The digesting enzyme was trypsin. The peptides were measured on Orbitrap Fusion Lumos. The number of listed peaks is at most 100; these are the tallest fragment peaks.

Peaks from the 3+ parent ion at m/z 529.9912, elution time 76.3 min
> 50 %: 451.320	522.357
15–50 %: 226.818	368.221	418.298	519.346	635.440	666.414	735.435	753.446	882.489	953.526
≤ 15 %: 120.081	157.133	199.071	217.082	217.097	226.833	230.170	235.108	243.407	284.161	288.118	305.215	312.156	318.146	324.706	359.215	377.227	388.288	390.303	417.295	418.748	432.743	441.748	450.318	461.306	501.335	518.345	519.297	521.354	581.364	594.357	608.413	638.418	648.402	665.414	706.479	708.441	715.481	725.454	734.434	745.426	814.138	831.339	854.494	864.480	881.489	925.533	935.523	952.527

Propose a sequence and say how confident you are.
[+304.2071]-LTFSEALAK[+304.2071] - confident

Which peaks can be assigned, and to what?
y2 at 522.357, y1 at 451.320, b5 at 882.489, b6 at 953.526, b4-H2O at 735.435, b3 at 666.414, b2 at 519.346, b4 at 753.446, b1 at 418.298, y3 at 635.440, internal-SE-H2O at 199.071, b2-H2O at 501.335, internal-SE at 217.082, imm(F) at 120.081, y4 at 706.479, b3-H2O at 648.402, a5 at 854.494, tag ion at 305.215, b5-H2O at 864.480, a1 at 390.303, a6 at 925.533, a3 at 638.418, internal-FS-H2O at 217.097, a4 at 725.454, b6-H2O at 935.523, internal-SEA at 288.118, internal-FS at 235.108

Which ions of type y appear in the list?
y1, y2, y3 and y4.

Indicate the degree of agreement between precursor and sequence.
The theoretical m/z is 529.9916, which gives an error of -0.7 ppm.